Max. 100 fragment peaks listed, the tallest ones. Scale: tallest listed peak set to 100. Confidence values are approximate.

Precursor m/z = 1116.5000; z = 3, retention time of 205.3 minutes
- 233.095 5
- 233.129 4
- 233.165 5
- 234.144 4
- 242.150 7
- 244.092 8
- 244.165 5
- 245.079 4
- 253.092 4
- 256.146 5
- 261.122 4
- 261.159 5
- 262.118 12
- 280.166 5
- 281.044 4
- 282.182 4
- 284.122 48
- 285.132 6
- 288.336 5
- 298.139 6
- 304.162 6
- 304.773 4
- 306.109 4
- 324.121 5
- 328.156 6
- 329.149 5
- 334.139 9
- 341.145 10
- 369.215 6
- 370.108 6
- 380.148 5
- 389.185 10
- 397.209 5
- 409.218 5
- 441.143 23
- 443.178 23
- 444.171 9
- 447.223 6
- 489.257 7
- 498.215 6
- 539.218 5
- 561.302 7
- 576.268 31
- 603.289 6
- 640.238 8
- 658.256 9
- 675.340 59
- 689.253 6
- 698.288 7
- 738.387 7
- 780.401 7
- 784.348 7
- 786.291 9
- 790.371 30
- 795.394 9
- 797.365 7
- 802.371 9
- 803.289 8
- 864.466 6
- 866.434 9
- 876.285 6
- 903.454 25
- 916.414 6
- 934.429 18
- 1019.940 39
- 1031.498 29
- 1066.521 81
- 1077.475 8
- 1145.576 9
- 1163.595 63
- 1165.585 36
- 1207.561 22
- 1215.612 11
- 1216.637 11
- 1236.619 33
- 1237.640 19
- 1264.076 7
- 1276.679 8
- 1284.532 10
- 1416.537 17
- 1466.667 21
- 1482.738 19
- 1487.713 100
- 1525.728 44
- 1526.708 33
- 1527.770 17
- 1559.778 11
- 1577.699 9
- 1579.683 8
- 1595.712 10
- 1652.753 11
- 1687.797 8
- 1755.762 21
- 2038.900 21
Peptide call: NPETDTYILFN[Deamidated]PWC[Carbamidomethyl]EDDAVYLDNEKER
Assignment confidence: 85%
Could also be: NPETDTYILFNPWC[Carbamidomethyl]EDDAVYLDNEKER isolated at M+1 (confidence 15%)
Deamidation and a 13C precursor both add about 1 Da.
PTMs: deamidation on N11 and carbamidomethylation on C14
Monoisotopic mass: 3346.4612 Da
Precursor error: +5.1 ppm
Share of listed intensity explained: 37%
Bonds covered: 17 of 26
Taxon: Homo sapiens
Precursor neutral mass: 3346.478 Da
Residues the ladder does not order: N1-E3, T4-T6, L9-F10, P12-W13, E24-K25, E26-R27
Annotated peaks (best match):
1066.521: y8
675.340: y5
1019.940: y16 2+
1165.585: y9
1236.619: y10
790.371: y6
903.454: y7
443.178: int PETD
1755.762: y14
2038.900: y16
1466.667: y12
934.429: b8
341.145: b3
1595.712: y13
444.171: int PWC[Carbamidomethyl]
1577.699: y13-H2O
658.256: b6
1077.475: y17 2+
1264.076: y20 2+
561.302: y4
916.414: b8-H2O
304.162: y2
539.218: b5-H2O
324.121: b3-NH3
380.148: int DTY

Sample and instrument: In terms of species, the sample is from Homo sapiens. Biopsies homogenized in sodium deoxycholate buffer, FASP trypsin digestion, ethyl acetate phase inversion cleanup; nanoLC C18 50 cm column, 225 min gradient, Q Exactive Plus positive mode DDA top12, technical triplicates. Sample conditions: material: colon mucosa biopsy (sigmoid); clinical group: healthy control; method: nanoLC C18, Q Exactive Plus, positive DDA, label-free. Protease used: trypsin. Ions fragmented via HCD.